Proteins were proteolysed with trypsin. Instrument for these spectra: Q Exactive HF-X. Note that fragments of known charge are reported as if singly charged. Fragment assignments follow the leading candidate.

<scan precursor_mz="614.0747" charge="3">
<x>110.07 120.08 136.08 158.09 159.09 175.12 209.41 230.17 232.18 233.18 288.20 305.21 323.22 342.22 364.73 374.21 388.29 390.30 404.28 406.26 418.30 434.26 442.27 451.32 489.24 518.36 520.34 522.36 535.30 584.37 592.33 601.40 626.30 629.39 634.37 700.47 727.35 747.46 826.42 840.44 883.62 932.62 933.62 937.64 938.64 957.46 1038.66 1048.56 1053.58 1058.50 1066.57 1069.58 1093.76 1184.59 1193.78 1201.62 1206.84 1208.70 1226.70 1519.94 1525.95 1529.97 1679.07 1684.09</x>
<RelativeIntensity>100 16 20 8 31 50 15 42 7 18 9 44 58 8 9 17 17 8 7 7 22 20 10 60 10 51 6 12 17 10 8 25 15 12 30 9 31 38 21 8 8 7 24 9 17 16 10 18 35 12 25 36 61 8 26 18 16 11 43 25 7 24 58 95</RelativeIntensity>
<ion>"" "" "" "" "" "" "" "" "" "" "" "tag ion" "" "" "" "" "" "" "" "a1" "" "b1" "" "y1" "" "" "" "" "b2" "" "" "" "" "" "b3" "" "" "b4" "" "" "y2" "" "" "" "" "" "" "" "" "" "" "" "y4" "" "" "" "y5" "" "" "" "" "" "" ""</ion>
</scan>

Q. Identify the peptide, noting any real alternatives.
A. (+304.21)-ETVLPIK(+304.21)K(+304.21), confident

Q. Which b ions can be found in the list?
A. b1, b2, b3 and b4.

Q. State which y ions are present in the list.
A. y1, y2, y4 and y5.

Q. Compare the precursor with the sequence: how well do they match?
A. The calculated m/z is 614.0744, so the error is +0.4 ppm.